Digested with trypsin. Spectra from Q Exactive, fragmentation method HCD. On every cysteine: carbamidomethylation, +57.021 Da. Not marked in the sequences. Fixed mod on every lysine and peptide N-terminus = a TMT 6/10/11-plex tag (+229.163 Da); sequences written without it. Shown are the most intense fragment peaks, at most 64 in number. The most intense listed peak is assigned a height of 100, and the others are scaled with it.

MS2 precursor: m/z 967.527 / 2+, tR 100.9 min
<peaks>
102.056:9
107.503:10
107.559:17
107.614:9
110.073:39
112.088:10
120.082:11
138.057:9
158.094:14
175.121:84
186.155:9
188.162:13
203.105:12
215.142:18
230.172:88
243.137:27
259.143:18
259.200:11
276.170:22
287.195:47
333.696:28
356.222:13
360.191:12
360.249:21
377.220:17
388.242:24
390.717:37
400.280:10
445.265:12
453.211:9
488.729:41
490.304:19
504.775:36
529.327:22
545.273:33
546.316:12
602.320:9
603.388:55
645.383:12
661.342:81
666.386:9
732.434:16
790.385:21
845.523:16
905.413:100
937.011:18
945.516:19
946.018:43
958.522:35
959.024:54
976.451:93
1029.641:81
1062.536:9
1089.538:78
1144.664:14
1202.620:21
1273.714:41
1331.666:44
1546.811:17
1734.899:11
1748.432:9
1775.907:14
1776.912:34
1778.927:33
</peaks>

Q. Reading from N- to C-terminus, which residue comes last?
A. That is arginine (R).

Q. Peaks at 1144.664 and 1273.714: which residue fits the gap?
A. A difference of 129.050 is observed; it matches glutamate (E), residue mass 129.043.

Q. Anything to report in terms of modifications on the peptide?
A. No, none.

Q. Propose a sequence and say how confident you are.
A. GTGTDEDALIEILTTR
Estimated probability: 99%
Also possible: none found

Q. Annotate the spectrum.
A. 175.121: y1; 276.170: y2; 377.220: y3; 490.304: y4; 603.388: y5; 732.434: y6; 845.523: y7; 1029.641: y9; 1144.664: y10; 1273.714: y11; 1546.811: y14; 287.195: b1; 388.242: b2; 445.265: b3; 546.316: b4; 661.342: b5; 790.385: b6; 905.413: b7; 976.451: b8; 1089.538: b9; 1202.620: b10; 1331.666: b11; 158.094: y1-NH3; 259.143: y2-NH3; 360.191: y3-NH3; 259.200: a1; 360.249: a2; 958.522: prec-H2O++; 203.105: internal TT; 215.142: internal LT; 243.137: internal IE; 356.222: internal LIE; 102.056: imm(E); 112.088: imm(R-NH3); 230.172: intact tag; 959.024: prec-H2O++ M+1

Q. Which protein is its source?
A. Annexin A3 (Anxa3, O35639, Mus musculus), residues 105 to 120.

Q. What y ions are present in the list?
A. y1, y2, y3, y4, y5, y6, y7, y9, y10, y11 and y14.